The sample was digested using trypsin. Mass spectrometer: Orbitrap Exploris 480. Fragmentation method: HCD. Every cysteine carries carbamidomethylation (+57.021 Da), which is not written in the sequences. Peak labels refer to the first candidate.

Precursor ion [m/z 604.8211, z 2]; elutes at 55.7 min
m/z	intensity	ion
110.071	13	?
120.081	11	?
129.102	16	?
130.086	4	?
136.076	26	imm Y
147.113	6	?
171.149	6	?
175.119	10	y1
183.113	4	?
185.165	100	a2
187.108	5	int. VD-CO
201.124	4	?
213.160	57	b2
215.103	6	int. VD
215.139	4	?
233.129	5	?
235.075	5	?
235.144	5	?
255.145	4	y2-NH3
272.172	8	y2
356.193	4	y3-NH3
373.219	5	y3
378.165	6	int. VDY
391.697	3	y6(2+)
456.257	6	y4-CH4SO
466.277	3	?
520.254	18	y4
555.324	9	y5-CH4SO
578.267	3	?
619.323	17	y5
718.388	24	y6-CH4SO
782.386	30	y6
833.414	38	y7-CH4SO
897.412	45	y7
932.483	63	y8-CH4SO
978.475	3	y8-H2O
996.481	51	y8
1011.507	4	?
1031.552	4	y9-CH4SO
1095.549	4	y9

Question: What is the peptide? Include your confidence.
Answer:
1. LVVDYVM[+15.9949]TPR (0.99)

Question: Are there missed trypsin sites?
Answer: None present.

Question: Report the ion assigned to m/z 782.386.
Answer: It is y6 at m/z 782.386: the last 6 residues (YVMTPR), charge 1+.